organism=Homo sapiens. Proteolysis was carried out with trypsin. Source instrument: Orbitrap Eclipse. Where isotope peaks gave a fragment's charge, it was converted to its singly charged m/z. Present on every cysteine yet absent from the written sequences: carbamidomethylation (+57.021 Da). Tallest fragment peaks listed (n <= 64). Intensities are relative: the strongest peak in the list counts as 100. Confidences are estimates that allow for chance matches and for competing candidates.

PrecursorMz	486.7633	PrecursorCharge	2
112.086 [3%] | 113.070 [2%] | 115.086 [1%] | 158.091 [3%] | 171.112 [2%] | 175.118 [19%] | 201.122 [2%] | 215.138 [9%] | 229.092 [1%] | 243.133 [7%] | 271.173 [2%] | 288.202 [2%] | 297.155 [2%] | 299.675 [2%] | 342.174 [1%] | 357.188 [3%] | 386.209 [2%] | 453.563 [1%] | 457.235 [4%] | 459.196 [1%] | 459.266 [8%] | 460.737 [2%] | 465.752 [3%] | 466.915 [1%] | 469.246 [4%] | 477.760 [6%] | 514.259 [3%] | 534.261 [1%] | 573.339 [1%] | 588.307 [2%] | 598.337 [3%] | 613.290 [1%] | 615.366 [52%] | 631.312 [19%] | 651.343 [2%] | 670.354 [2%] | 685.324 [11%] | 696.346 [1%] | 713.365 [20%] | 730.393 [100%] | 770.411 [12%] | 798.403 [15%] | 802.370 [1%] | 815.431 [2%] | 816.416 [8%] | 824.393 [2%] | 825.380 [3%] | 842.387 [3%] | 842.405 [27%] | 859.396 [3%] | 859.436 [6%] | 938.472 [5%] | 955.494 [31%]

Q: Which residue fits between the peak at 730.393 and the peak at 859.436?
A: Gap: 129.043 | Match: glutamate (E) | Residue mass: 129.043

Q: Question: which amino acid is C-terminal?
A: R, arginine.

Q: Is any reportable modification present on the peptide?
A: None.

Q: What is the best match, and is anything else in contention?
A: IEDRGNLR [99%]

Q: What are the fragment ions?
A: 112.086 (Imm-R-NH3) | 158.091 (y1-NH3) | 175.118 (y1) | 215.138 (a2) | 243.133 (b2) | 271.173 (y2-NH3) | 288.202 (y2) | 299.675 (y5-NH3++) | 357.188 (y6-NH3++) | 459.266 (y4) | 477.760 (precursor-H2O++) | 514.259 (b4) | 598.337 (y5-NH3) | 615.366 (y5) | 685.324 (b6) | 713.365 (y6-NH3) | 730.393 (y6) | 770.411 (a7) | 798.403 (b7) | 842.405 (y7-NH3) | 859.436 (y7)

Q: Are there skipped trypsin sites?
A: The missed-cleavage count is 1, with no cut after R4.

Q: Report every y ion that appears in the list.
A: y1, y2, y4, y5, y6 and y7.